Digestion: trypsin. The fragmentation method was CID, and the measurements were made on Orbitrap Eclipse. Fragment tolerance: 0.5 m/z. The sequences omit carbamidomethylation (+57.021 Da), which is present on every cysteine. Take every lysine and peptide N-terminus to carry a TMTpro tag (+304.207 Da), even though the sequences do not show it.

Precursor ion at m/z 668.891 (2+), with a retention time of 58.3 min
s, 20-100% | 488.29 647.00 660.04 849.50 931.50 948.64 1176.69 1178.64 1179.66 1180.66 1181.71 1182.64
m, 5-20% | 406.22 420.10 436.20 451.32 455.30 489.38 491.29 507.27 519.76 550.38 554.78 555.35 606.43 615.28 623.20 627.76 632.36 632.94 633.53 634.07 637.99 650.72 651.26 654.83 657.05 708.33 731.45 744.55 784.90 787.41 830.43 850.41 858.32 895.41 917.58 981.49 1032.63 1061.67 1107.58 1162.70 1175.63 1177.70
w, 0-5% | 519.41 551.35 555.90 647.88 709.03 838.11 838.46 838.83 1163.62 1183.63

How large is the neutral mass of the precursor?
It is 1335.767 Da, since (m/z − 1.00728) × 2 gives that value.

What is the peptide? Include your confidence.
TTVAGDVLTR (confident, 99%)

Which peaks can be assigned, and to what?
y4	488.29
y7	731.45
y8	830.43
y9	931.50
b1	406.22
b2	507.27
b3	606.43
b6	849.50
b7	948.64
b8	1061.67
b9	1162.70
precursor-H2O^2	660.04
b6 13C	850.41
b9 13C	1163.62

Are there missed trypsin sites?
No, none.